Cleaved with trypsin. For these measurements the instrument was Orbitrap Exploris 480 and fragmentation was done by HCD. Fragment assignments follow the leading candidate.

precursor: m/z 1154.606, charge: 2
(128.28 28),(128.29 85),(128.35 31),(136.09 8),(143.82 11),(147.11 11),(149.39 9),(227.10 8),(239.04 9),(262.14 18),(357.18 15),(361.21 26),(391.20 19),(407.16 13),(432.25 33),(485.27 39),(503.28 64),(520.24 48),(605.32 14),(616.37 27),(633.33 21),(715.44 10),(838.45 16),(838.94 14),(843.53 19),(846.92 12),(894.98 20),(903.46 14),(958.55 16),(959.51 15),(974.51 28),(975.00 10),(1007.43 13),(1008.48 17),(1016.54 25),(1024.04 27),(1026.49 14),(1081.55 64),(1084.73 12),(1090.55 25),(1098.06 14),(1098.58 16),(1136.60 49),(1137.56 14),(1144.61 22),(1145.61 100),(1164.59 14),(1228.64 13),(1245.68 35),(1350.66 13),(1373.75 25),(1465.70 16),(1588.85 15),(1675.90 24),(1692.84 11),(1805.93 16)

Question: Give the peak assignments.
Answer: {"147.11": "y1 +K", "262.14": "y2 +D", "361.21": "y3 +V", "432.25": "y4 +A", "503.28": "y5 +A", "616.37": "y6 +I", "715.44": "y7 +V", "843.53": "y8 +K", "958.55": "y9 +D", "1144.61": "y11 +GE", "1245.68": "y12 +T", "1373.75": "y13 +K", "1588.85": "y15 +SQ", "1675.90": "y16 +S", "838.45": "y16^2+", "894.98": "y17^2+ +L", "959.51": "y18^2+ +E", "1016.54": "y19^2+ +N", "1098.06": "y20^2+ +Y", "391.20": "b3 +IYN", "520.24": "b4 +E", "633.33": "b5 +L", "1164.59": "b10", "1350.66": "b12 +GE", "1465.70": "b13 +D", "1692.84": "b15 +KV", "846.92": "b15^2+", "1805.93": "b16 +I", "903.46": "b16^2+", "974.51": "b18^2+ +AA", "1024.04": "b19^2+ +V", "1081.55": "b20^2+ +D", "485.27": "y5-H2O", "1228.64": "y12-NH3", "1136.60": "a10", "1145.61": "p-H2O^2+", "357.18": "int(NEL)", "407.16": "int(YNE)"}

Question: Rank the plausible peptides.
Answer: IYNELSSQKTGEDKVIAAVDK
Match probability: 0.99

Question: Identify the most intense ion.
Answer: For m/z 1145.61, the assignment is p-H2O^2+: the whole peptide after loss of water.

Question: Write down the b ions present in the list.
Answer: b3, b4, b5, b10, b12, b13, b15, b16, b18, b19 and b20.